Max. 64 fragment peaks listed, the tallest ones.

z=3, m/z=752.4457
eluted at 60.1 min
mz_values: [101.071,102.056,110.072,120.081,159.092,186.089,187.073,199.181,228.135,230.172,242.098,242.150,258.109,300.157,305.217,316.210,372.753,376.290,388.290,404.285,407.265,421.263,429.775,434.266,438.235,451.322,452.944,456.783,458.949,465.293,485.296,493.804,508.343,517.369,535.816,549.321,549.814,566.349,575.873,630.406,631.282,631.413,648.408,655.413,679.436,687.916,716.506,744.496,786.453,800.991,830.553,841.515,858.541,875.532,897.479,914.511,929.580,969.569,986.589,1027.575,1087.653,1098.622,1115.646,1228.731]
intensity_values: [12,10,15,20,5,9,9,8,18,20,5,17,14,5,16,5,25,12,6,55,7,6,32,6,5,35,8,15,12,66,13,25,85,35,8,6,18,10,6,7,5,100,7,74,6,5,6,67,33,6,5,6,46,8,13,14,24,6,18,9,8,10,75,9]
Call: (+304.21)-VLNLNAGEILQMFGK(+304.21) 0.99
PTMs: a TMTpro tag on the N-terminus and a TMTpro tag on K15 | Formula: C90[13C]14H173N21[15N]4O27S | Theoretical neutral mass: 2254.3005 Da | Share of listed intensity explained: 67% | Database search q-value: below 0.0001 | Organism: Mus musculus | Order not fixed by the main ion series: G7-E8
Marked peaks:
- 451.322: y1
- 508.343: y2
- 655.413: y3
- 786.453: y4
- 914.511: y5
- 404.285: b1
- 517.369: b2
- 631.413: b3
- 744.496: b4
- 858.541: b5
- 929.580: b6
- 1115.646: b8
- 1228.731: b9
- 897.479: y5-NH3
- 841.515: b5-NH3
- 969.569: b7-NH3
- 1098.622: b8-NH3
- 376.290: a1
- 716.506: a4
- 1087.653: a8
- 186.089: int. NA
- 187.073: int. GE
- 228.135: int. LN
- 242.150: int. LQ
- 258.109: int. AGE
- 300.157: int. GEI
- 101.071: Imm-Q
- 102.056: Imm-E
- 120.081: Imm-F
- 305.217: cleaved tag

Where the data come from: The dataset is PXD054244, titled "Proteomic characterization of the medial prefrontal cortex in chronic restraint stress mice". Taxonomy: Mus musculus. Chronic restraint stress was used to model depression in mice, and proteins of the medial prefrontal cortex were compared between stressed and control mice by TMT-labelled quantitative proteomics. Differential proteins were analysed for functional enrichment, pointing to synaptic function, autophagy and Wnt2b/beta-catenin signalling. Sample details: material: medial prefrontal cortex. Proteolytic enzyme: trypsin. The instrument in this experiment was Orbitrap Fusion Lumos.